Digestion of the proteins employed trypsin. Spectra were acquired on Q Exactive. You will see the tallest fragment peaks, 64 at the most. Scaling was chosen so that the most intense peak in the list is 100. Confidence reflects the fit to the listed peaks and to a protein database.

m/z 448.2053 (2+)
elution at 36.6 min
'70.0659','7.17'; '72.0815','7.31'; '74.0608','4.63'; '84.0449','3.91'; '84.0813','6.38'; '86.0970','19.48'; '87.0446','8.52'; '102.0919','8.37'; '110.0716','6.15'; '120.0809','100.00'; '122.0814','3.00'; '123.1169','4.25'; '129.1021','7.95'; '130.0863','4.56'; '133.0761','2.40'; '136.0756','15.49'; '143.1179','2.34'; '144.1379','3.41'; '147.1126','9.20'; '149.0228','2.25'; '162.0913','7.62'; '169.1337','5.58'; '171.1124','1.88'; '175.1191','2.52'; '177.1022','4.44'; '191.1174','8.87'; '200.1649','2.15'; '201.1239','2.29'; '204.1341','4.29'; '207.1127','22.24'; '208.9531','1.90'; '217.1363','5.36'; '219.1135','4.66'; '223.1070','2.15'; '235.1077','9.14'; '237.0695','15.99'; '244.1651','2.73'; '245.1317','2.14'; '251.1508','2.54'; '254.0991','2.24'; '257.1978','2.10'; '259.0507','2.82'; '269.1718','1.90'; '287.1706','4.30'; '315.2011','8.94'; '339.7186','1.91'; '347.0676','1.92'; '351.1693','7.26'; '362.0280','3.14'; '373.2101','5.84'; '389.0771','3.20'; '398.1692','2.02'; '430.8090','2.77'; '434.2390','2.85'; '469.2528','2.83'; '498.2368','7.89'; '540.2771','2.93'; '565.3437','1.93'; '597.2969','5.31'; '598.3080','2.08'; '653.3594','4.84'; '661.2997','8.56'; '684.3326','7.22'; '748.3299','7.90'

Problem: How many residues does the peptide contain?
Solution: 7 amino acid residues.

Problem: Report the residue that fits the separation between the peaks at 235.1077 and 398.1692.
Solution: Taking the difference yields 163.0615, in agreement with tyrosine (Y), residue mass 163.0633.

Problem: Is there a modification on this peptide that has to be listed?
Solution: Yes, it has oxidation on M5.

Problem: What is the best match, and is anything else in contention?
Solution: FSYFM(ox)GK
Confidence: 0.99

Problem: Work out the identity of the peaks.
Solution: immonium K-17 at 84.0813, immonium F at 120.0809, y1-18 at 129.1021, y1-17 at 130.0863, immonium Y at 136.0756, y1 at 147.1126, y2 at 204.1341, a2 at 207.1127, b2 at 235.1077, y3-64 at 287.1706, y3 at 351.1693, b3 at 398.1692, y4-64 at 434.2390, y4 at 498.2368, y5 at 661.2997, y6-64 at 684.3326, y6 at 748.3299

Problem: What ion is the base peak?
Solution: At m/z 120.0809 the ion is immonium F, which denotes the immonium ion of phenylalanine.

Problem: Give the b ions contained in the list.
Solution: b2 and b3.

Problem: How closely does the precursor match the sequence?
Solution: The theoretical value, m/z 448.2046, yields a relative error of +1.6 ppm.

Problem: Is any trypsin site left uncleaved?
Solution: No, none.